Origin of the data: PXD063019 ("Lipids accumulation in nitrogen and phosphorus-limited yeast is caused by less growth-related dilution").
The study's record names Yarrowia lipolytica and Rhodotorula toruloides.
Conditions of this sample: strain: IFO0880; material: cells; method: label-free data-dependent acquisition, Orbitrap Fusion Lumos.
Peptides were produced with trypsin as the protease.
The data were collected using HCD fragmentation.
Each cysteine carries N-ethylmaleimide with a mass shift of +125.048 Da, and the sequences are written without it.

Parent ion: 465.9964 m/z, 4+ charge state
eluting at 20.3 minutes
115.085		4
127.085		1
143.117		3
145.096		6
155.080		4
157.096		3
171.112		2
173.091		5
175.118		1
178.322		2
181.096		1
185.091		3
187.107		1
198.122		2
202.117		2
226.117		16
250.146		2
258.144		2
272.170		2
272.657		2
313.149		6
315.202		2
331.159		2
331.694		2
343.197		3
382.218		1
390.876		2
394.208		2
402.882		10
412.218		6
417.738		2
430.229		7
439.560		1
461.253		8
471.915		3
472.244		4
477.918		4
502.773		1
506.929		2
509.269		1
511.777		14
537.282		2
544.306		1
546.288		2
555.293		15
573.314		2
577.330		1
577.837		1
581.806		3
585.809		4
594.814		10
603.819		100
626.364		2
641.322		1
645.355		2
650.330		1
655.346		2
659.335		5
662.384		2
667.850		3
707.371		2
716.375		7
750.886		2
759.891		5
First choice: ATAVSPQPSTSATPHRPR
Estimated probability: 99%
Calculated monoisotopic mass: 1859.9602 Da
Intensity explained: 85%
Backbone bonds with an ion: 13 of 17
Stretches of unproven order: A1-T2, A3-V4, P14-R16
Fragment ions: y11++ = 603.819 | b3-H2O+ = 226.117 | y10++ = 555.293 | y9++ = 511.777 | y11+++ = 402.882 | y11-H2O++ = 594.814 | y8++ = 461.253 | b5+ = 430.229 | y13++ = 716.375 | internal SPQ = 313.149 | a2+ = 145.096 | b5-H2O+ = 412.218 | y14++ = 759.891 | b2+ = 173.091 | y12-NH3++ = 659.335 | y13+++ = 477.918 | b2-H2O+ = 155.080 | internal AV-CO = 143.117 | internal SP-CO = 157.096 | internal SP = 185.091 | b4+ = 343.197 | y12++ = 667.850 | y5+ = 662.384 | y2+ = 272.170 | y10-H2O++ = 546.288 | a4+ = 315.202 | y14+++ = 506.929 | y7++ = 417.738 | y5++ = 331.694 | y5-NH3+ = 645.355 | internal AVS = 258.144 | y13-H2O++ = 707.371 | b7+ = 655.346 | internal AV = 171.112 | y14-H2O++ = 750.886 | y9-H2O++ = 502.773 | y1+ = 175.118 | b6-H2O+ = 509.269 | internal VS = 187.107 | y6++ = 382.218